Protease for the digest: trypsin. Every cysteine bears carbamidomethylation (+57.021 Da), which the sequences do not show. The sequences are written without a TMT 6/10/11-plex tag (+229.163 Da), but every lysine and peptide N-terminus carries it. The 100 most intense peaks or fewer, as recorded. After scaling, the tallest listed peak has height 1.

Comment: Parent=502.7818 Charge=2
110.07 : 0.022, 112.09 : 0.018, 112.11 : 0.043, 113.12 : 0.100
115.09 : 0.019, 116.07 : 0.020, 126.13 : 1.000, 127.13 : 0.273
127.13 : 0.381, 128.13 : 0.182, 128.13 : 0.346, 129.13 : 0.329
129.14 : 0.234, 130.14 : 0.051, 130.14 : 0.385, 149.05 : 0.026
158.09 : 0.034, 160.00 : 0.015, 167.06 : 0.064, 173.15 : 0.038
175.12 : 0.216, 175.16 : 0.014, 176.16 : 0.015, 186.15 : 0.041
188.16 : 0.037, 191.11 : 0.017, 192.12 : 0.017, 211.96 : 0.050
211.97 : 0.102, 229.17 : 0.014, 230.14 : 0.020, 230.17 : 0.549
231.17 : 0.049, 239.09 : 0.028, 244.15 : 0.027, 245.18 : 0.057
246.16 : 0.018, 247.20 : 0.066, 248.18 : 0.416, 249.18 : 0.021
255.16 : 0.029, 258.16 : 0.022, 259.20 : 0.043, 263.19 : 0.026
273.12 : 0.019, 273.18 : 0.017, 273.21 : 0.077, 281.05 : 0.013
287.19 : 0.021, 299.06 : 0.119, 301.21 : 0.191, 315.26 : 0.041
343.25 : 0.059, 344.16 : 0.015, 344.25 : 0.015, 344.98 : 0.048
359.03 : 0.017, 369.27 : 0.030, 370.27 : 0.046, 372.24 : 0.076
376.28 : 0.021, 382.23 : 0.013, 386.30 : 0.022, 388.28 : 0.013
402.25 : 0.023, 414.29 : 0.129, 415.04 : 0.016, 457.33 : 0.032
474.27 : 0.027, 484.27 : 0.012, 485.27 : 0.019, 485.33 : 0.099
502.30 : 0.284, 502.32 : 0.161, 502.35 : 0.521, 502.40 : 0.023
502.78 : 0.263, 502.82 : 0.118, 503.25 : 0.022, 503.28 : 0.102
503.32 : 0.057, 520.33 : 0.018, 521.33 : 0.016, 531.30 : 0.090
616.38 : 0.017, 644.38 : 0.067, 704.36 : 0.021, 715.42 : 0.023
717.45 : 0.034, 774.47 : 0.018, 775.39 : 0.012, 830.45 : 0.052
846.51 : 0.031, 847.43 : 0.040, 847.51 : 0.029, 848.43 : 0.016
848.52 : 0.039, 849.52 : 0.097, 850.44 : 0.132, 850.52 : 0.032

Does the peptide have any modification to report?
No modifications to list.

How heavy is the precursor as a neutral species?
1003.549 Da [(m/z − 1.00728) × 2].

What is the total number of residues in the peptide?
Its length is 7 residues.

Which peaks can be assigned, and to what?
175.12 y1 +R, 474.27 y4 +LAD, 704.36 y6 +TE, 301.21 b1 +A, 402.25 b2 +T, 531.30 b3 +E, 644.38 b4 +L, 715.42 b5 +A, 830.45 b6 +D, 158.09 y1-NH3, 273.12 y2-NH3, 344.16 y3-NH3, 273.21 a1, 616.38 a4, 502.78 parent++, 112.09 immonium R-NH3, 230.17 tag ion, 126.13 tag reporter, 127.13 tag reporter, 127.13 tag reporter, 128.13 tag reporter, 128.13 tag reporter, 129.13 tag reporter, 129.14 tag reporter, 130.14 tag reporter, 130.14 tag reporter, 231.17 tag ion isotope, 503.28 parent++ isotope

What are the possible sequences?
ATELADR
Est. probability: 99%
Runners-up: none in contention

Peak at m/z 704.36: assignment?
Peak at m/z 704.36, assigned y6: the last 6 residues (TELADR), charge 1+.

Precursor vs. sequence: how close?
The m/z should be 502.7823 in theory, so the error is -1.1 ppm.